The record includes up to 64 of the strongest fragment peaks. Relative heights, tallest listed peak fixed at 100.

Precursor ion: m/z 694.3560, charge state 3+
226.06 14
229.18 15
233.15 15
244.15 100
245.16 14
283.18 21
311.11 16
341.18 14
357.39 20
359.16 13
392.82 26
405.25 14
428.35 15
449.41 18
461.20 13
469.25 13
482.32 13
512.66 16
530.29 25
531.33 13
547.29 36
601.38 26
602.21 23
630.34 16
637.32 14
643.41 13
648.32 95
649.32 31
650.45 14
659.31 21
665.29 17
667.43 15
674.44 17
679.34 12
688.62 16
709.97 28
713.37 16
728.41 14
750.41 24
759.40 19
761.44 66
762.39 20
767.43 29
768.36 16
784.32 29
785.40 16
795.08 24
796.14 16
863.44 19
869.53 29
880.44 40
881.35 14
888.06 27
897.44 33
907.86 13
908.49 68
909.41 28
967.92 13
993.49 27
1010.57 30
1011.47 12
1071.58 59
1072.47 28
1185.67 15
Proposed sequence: LNENNQALLYFLTSTDPK
Confidence: very strong, 99%
Molecular formula: C93H145N23O31; Theoretical neutral mass: 2080.0477 Da; Error: -0.7 ppm; Explained intensity: 52%; Cleavages seen: 12 of 17; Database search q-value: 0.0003; Precursor neutral mass: 2080.046 Da; Order taken from the database: L1-E3, N4-Q6, S14-T15
Annotated peaks: {"244.15": "y2", "359.16": "y3", "547.29": "y5", "648.32": "y6", "761.44": "y7", "908.49": "y8", "1071.58": "y9", "863.44": "y15 2+", "713.37": "b6", "784.32": "b7", "897.44": "b8", "1010.57": "b9", "967.92": "b17 2+", "341.18": "y3-H2O", "530.29": "y5-NH3", "630.34": "y6-H2O", "880.44": "b8-NH3", "688.62": "prec-H2O 3+", "762.39": "y7 M+1", "785.40": "b7 M+1", "881.35": "b8-NH3 M+1", "909.41": "y8 M+1", "1011.47": "b9 M+1", "1072.47": "y9 M+1"}

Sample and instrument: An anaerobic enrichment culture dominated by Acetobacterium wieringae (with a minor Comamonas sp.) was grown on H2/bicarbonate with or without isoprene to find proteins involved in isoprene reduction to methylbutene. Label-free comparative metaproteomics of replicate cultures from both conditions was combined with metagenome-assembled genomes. Proteins were digested with trypsin. Data were collected with HCD fragmentation on Orbitrap Fusion Lumos. The fragment scans are low resolution (about ±0.5 m/z).